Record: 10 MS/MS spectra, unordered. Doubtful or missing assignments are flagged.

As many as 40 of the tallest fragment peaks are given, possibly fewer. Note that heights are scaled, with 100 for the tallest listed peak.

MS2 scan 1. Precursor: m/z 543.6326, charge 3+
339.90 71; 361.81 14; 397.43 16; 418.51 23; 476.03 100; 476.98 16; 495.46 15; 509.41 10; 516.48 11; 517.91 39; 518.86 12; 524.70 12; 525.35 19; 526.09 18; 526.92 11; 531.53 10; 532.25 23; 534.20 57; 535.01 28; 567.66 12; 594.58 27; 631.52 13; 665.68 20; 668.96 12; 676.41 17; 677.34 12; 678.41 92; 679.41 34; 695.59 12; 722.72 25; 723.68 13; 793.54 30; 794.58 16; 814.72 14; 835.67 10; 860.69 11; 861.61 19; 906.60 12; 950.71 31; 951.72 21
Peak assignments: none
Possible sequences: unknown

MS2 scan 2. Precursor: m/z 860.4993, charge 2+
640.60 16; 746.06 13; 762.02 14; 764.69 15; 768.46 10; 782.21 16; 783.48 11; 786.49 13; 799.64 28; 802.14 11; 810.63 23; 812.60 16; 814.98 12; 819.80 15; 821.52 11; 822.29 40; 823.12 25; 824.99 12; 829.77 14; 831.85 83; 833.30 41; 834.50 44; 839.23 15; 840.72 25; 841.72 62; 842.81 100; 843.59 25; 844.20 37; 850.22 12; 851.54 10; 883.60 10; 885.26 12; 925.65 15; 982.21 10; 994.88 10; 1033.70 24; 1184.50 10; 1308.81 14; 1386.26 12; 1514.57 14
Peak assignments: none
Possible sequences: no peptide assigned

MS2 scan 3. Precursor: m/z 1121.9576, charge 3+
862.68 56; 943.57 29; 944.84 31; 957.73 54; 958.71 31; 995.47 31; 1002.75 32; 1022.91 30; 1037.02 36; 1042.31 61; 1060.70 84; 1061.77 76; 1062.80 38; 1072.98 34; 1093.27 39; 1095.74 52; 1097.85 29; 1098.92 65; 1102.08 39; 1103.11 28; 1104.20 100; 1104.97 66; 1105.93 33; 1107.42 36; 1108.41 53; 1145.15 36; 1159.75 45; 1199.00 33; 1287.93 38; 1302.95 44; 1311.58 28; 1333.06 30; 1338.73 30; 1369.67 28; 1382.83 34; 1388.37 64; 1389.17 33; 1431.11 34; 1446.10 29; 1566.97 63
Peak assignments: 1159.75: y11, 944.84: y18++, 1108.41: y21++, 1037.02: y29+++, 1302.95: b25++, 1338.73: b26++, 1060.70: y10 or y30+++
Possible sequences:
  ALANLINVNKPDLVLFVGEALVGNEAVDQLSK (confidence 0.60)
  something unlisted (confidence 0.40)

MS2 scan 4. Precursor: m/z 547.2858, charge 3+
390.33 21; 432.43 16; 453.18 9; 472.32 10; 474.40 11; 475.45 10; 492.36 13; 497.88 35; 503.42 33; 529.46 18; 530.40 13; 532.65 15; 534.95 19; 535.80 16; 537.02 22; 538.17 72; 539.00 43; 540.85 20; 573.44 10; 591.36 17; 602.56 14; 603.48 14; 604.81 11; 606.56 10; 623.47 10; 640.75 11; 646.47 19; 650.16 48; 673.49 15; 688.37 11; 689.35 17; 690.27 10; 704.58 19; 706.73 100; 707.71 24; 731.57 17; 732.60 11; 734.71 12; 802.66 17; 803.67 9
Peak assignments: none
Possible sequences: unassigned

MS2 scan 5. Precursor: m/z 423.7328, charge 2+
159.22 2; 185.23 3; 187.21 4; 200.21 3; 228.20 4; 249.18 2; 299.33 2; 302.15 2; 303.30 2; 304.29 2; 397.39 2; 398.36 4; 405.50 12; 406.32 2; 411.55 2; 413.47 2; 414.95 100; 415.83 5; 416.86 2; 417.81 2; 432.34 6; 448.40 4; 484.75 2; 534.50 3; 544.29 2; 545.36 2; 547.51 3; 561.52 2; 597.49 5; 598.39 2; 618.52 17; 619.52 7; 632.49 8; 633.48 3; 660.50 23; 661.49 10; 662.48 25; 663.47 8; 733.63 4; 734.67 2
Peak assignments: 432.34: y4, 561.52: y5, 662.48: y6, 733.63: y7, 185.23: b2, 302.15: y3-NH3, 414.95: parent-H2O++, 663.47: y6 isotope, 734.67: y7 isotope
Possible sequences:
  LATELGDK (confidence 0.50)
  something unlisted (confidence 0.50)

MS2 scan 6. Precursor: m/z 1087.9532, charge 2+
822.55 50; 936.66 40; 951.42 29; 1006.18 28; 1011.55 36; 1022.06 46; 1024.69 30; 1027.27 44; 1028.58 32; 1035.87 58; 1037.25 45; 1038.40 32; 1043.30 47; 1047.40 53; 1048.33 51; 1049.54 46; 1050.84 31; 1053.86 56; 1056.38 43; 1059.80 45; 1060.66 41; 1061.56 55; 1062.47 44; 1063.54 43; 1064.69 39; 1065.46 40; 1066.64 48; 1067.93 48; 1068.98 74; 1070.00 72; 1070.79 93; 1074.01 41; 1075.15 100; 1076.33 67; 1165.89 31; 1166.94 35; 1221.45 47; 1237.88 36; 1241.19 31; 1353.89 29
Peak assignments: none
Possible sequences: not identified

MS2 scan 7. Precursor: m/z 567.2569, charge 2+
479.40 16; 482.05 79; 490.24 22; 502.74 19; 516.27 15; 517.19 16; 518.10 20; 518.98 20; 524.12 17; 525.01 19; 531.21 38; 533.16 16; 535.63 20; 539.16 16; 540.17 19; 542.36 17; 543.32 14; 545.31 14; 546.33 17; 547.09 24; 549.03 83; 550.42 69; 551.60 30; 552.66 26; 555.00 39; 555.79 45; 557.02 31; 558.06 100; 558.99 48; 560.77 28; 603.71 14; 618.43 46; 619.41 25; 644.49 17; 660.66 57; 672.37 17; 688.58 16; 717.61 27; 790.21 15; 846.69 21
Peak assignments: 490.24: y4, 618.43: y5, 717.61: y6, 846.69: y7, 516.27: b5, 644.49: b6
Possible sequences:
  ASEEVQEADR (confidence 0.50)
  something unlisted (confidence 0.50)

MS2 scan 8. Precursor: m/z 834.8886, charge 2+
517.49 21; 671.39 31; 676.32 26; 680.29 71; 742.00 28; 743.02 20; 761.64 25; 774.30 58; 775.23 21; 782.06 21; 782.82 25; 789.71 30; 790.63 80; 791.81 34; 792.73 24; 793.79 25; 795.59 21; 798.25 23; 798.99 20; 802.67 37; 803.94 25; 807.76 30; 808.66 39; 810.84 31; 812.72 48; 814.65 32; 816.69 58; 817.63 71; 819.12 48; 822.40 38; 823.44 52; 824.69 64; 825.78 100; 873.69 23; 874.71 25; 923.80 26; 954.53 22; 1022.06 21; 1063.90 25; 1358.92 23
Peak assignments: 517.49: y4, 808.66: y6, 923.80: y7, 1358.92: y11, 761.64: y12++, 680.29: y11++ or y5, 825.78: parent-H2O++
Possible sequences:
  FYTGNYDQYIQTR (confidence 0.65)
  something unlisted (confidence 0.35)

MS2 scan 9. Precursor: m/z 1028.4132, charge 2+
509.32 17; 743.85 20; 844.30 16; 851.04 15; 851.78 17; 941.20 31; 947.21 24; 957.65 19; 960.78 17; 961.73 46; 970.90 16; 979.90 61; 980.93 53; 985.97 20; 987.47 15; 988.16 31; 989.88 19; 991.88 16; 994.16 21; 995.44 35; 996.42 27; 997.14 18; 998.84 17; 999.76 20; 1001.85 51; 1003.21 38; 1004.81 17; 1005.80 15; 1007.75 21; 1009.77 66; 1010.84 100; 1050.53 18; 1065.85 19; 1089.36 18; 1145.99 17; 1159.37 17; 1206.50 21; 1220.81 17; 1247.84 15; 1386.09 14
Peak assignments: 509.32: y4
Possible sequences:
  FNSSDEEM[Oxidation]SEVFEQSM[Oxidation]K (confidence 0.30)
  something unlisted (confidence 0.70)

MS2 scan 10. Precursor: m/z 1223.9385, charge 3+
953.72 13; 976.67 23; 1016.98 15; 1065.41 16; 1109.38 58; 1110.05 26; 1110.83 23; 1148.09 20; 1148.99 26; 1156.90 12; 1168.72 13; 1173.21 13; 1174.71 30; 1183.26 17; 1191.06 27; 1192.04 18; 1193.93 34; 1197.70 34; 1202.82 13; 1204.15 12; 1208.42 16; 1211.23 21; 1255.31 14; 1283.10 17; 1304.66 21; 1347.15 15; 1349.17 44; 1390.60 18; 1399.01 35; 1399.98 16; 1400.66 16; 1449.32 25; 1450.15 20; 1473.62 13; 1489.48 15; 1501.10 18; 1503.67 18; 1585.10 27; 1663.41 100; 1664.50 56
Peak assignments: none
Possible sequences: no confident match

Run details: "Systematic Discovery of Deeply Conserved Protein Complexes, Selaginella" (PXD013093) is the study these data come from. The sample under study is from Selaginella moellendorffii. Proteolysis was carried out with trypsin. Run on Orbitrap Fusion Lumos. Fragments were measured at unit resolution, so match them within 0.5 m/z.